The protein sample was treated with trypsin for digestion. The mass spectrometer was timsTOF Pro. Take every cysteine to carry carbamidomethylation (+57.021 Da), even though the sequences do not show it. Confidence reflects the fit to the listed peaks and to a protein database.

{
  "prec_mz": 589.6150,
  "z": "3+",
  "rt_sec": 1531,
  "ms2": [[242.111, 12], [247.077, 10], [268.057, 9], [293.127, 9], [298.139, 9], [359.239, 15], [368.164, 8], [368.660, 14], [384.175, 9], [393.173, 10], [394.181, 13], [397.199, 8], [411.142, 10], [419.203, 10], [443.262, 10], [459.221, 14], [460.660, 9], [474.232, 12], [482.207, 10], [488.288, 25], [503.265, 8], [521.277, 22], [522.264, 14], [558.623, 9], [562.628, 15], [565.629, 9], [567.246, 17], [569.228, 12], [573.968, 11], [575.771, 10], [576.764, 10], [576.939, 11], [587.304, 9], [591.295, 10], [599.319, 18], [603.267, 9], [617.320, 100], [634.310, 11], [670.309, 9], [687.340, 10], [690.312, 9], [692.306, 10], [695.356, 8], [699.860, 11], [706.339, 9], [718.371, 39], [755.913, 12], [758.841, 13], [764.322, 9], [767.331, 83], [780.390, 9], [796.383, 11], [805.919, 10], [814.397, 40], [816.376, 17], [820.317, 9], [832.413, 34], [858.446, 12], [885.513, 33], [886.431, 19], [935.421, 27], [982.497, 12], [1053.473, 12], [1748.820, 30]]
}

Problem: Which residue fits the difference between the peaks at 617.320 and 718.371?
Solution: It works out to 101.051, which fits threonine (T) (residue mass 101.048).

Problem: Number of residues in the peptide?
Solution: 15 residues long.

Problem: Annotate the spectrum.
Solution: y3 359.24, y4 488.29, y5 617.32, y6 718.37, y7 832.41, b4 521.28, b6 767.33, b6^2+ 384.18, b8 935.42, b10^2+ 575.77, y5-H2O 599.32, y7-H2O 814.40, y8-NH3 886.43, y9-H2O 982.50, b4-H2O 503.27, b5-H2O 634.31, b8-H2O^2+ 459.22, b10-NH3^2+ 567.25, internal TYQ 393.17

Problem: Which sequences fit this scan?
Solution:
- KTYQMDPANTEEAIR | very high, 99%

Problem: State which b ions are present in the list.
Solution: b4, b6, b8 and b10.

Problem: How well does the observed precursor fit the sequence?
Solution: Calculated m/z: 589.6174; error: -4.1 ppm.

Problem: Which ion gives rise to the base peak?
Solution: That peak, m/z 617.320, is y5: the last 5 residues (EEAIR), charge 1+.